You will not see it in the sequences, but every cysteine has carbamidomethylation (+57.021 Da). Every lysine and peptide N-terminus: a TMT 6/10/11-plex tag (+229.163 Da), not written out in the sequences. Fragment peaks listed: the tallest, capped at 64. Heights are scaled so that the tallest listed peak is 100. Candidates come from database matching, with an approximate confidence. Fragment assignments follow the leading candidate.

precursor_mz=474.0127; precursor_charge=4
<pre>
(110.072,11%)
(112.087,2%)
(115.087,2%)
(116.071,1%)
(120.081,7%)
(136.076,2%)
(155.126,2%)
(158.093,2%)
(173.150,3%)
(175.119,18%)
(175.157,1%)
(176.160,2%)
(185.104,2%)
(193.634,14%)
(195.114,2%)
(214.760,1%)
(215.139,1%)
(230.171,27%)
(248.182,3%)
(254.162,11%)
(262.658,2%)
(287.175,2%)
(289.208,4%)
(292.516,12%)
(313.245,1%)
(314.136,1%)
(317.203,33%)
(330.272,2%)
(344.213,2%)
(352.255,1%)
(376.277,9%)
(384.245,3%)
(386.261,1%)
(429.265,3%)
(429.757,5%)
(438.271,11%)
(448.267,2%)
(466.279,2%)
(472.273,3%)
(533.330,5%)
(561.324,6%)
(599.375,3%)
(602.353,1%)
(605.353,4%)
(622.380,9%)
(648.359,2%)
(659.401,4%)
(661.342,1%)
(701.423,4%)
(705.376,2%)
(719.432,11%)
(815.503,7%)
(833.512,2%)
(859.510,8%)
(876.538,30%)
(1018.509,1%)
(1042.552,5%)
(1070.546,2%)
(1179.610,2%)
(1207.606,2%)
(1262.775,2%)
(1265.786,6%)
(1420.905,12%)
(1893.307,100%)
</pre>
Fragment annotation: 175.119 y1 +R | 622.380 y5 | 438.271 y7 2+ +PR | 292.516 y7 3+ | 317.203 b1 +S | 561.324 b3 +PF | 648.359 b4 +S | 705.376 b5 +G | 1018.509 b8 +PTD | 158.093 y1-NH3 | 605.353 y5-NH3 | 429.757 y7-NH3 2+ | 289.208 a1 | 386.261 a2 | 533.330 a3 | 314.136 int PTD | 448.267 int PRPP | 701.423 int PRPPPR | 112.087 imm R-NH3 | 120.081 imm F | 230.171 cleaved tag
Leading candidate: SPFSGPTDPRPPPRR (confidence 95%)
Modified residues: only the fixed ones
Theoretical neutral mass: 1892.0220 Da
Error: -0.1 ppm
Explained intensity: 36%
Backbone bonds with an ion: 7 of 14
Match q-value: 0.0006
Protein's organism: Homo sapiens
Neutral mass: 1892.022 Da

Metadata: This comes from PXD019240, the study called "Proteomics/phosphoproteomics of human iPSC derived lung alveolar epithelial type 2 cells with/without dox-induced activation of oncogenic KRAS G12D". The sample was sourced from Homo sapiens. Sample conditions: strain: iPSC line with NKX2-1 GFP and SFTPC tdTomato reporters; material: iPSC-derived alveolar epithelial type 2 cells; genotype: doxycycline-inducible KRAS G12D in AAVS1; extract: whole proteome; tmt mix: doxycycline vs vehicle. Protease for the digest: trypsin. The peptides were measured on Q Exactive HF-X. The peak lists were processed by MaxQuant, which moves fragments of known charge to their 1+ m/z.